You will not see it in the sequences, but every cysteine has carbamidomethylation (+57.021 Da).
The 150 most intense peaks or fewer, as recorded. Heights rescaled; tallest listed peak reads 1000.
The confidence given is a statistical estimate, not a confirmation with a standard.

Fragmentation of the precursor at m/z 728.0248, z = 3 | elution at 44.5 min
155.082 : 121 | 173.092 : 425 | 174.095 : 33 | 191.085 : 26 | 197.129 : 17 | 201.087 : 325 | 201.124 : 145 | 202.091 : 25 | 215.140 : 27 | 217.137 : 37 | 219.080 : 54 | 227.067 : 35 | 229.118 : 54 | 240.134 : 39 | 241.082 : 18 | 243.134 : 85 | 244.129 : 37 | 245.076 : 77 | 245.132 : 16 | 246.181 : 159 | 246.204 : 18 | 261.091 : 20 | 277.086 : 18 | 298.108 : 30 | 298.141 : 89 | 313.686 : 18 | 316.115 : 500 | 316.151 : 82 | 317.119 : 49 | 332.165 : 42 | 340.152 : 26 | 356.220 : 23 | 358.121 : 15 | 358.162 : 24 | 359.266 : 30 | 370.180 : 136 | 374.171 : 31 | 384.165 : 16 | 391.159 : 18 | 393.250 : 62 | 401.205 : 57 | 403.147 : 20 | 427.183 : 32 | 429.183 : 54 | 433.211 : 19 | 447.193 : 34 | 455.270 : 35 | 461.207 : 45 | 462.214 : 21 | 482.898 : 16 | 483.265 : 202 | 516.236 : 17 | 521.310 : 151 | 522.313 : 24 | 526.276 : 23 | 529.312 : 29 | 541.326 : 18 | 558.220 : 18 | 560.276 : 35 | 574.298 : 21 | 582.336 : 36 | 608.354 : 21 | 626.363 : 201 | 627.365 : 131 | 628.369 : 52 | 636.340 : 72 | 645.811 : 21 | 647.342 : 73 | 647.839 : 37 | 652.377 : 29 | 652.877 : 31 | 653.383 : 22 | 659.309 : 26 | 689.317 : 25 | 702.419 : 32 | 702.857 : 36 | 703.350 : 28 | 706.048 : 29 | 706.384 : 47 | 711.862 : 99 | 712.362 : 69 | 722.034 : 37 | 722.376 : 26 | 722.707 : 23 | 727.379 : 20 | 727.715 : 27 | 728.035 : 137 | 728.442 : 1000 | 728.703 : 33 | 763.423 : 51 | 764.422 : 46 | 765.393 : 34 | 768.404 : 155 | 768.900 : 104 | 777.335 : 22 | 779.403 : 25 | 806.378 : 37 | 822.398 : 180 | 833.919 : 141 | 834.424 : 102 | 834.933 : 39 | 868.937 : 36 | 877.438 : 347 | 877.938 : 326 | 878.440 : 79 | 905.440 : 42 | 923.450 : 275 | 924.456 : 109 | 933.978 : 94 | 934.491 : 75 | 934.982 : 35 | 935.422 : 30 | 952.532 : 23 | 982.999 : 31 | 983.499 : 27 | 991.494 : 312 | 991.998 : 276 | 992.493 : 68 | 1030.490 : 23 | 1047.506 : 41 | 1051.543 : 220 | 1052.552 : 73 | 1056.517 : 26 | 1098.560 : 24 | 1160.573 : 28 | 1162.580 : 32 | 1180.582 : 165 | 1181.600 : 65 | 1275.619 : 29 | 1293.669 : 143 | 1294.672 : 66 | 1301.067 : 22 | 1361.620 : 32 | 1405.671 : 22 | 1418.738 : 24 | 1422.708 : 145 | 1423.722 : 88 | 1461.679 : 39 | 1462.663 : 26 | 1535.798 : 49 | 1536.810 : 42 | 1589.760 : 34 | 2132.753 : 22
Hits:
#1 AEDLSMLELEKTGEDGAFVK 99%
PTMs: none | Molecular formula: C94H152N22O35S | Calculated mass: 2181.0511 Da | Error: +0.7 ppm | From protein: Electron transfer flavoprotein small subunit (etfB, B0MCQ5) | Precursor neutral mass: 2181.053 Da
Marked peaks: a2 = 173.092, a2 13C = 174.095, int SM-CO = 191.085, y3++ = 197.129, b2 = 201.087, int LS = 201.124, b2 13C = 202.091, int LE-CO = 215.140, int ML-CO = 217.137, int SM = 219.080, int ED-H2O = 227.067, int DL = 229.118, int LE = 243.134, int ED = 245.076, int ML = 245.132, y2 = 246.181, b3-H2O = 298.108, int DLS-H2O = 298.141, b3 = 316.115, int DLS = 316.151, b3 13C = 317.119, int LSM = 332.165, int EDL-H2O = 340.152, int LEL = 356.220, int EDL = 358.162, int DGAF = 391.159, y3 = 393.250, int TGED = 403.147, int DLSM = 447.193, int SMLE = 461.207, int SMLE 13C = 462.214, b5 = 516.236, y5 = 521.310, y5 13C = 522.313, y10++ = 526.276, y6 = 636.340, y12++ = 647.342, y12++ 13C = 647.839, y13-H2O++ = 702.857, y13++ = 711.862, y13++ 13C = 712.362, y14++ = 768.404, y14++ 13C = 768.900, y8 = 822.398, y15++ = 833.919, y15++ 13C = 834.424, y15++ 13C2 = 834.933, y16++ = 877.438, y16++ 13C = 877.938, y16++ 13C2 = 878.440, y9-H2O = 905.440, y9 = 923.450, y9 13C = 924.456, y17++ = 933.978, y18++ = 991.494, y18++ 13C = 991.998, y18++ 13C2 = 992.493, y19-NH3++ = 1047.506, y10 = 1051.543, y10 13C = 1052.552, y11-H2O = 1162.580, y11 = 1180.582, y12 = 1293.669, y12 13C = 1294.672, y13 = 1422.708, y13 13C = 1423.722, y14 = 1535.798, y14 13C = 1536.810

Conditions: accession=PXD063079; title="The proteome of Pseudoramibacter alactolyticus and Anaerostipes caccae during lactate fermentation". Species in the dataset: Anaerostipes caccae and Pseudoramibacter alactolyticus. Conditions of this sample: material: cells; time: mid-exponential phase. Peptides were generated by digestion with trypsin. Spectra were recorded on Q Exactive using HCD fragmentation.